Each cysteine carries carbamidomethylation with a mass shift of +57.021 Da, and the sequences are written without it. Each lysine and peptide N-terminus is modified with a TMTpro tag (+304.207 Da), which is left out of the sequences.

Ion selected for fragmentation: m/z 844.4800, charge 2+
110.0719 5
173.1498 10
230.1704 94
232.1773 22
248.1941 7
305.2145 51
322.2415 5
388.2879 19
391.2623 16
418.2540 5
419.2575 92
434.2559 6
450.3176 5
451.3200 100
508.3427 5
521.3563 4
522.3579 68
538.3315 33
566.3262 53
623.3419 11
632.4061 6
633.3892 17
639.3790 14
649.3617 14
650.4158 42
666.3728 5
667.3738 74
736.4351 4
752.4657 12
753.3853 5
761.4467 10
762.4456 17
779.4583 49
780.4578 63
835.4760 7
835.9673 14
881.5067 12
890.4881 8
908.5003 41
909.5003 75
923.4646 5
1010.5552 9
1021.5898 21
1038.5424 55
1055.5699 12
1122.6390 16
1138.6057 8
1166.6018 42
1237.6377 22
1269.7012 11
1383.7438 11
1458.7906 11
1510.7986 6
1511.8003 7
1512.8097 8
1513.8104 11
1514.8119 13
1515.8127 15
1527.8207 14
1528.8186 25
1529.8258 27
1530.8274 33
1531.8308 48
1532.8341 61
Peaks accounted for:
305.2145  cleaved tag
391.2623  a1
419.2575  b1
451.3200  y1
522.3579  y2
538.3315  a2
566.3262  b2
632.4061  y3-H2O
633.3892  y3-NH3
639.3790  a3
649.3617  b3-H2O
650.4158  y3
667.3738  b3
752.4657  a4
761.4467  y4-H2O
762.4456  b4-H2O
779.4583  y4
780.4578  b4
835.4760  p-H2O++
835.9673  p-NH3++
881.5067  a5
890.4881  y5-H2O
908.5003  y5
909.5003  b5
1021.5898  y6
1038.5424  b6
1122.6390  y7
1138.6057  a7
1166.6018  b7
1237.6377  b8
1269.7012  y8
Rank 1: NFTLEEQAK (0.99)
Molecular formula: C63[13C]14H124N14[15N]4O23
Share of listed intensity explained: 67%
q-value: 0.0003

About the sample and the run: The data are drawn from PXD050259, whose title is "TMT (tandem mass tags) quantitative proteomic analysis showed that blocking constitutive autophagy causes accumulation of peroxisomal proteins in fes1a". The sample comes from Arabidopsis thaliana. Recorded for this sample: material: seedlings; medium: MS solid medium. Cleaved with trypsin. Recorded with HCD fragmentation (instrument: Q Exactive HF).